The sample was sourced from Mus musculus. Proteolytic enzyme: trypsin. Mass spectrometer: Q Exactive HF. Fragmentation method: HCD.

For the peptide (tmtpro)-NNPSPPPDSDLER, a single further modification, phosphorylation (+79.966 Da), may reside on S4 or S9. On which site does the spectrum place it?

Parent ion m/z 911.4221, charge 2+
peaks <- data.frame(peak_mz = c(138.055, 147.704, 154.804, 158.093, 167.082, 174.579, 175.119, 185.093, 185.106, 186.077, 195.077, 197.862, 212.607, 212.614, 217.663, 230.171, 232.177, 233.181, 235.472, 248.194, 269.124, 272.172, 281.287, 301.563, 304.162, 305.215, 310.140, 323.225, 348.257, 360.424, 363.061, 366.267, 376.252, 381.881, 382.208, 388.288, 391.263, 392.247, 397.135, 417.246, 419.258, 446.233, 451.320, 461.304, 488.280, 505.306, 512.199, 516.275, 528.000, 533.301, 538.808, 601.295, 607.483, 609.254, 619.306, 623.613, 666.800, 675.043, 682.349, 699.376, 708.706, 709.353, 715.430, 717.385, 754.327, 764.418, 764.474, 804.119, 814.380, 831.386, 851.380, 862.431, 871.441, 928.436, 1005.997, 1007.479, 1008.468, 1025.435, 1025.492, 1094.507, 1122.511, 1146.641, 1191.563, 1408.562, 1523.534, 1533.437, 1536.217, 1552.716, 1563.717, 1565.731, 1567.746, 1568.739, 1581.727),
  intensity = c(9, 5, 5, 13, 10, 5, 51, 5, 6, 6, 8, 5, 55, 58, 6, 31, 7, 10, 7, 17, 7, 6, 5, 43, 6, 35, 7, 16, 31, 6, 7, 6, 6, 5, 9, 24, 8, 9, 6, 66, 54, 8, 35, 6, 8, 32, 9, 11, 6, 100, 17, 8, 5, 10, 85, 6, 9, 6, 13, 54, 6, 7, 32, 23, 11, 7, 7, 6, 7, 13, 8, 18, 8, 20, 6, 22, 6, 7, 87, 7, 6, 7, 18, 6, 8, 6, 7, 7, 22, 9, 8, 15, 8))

S4 accounts for y5 at 619.306, y8 at 928.436 and y9 at 1025.492, which S9 cannot do. The modified residue is S4: (tmtpro)-NNPS(ph)PPPDSDLER.

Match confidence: confident, 99%
Peak identities: y1 at 175.119, y2 at 304.162, y3 at 417.246, y5 at 619.306, y7 at 831.386, y8 at 928.436, y9 at 1025.492, b1 at 419.258, b2 at 533.301, y1-NH3 at 158.093, y5-H2O at 601.295, y9-H2O at 1007.479, y9-NH3 at 1008.468, y10-H3PO4 at 1094.507, y11-H3PO4 at 1191.563, b2-NH3 at 516.275, b4-H3PO4 at 699.376, a1 at 391.263, a2 at 505.306, prec-H3PO4++ at 862.431, internal-PPD at 310.140, internal-PPDSD at 512.199, internal-PPPDSD at 609.254, tag ion at 305.215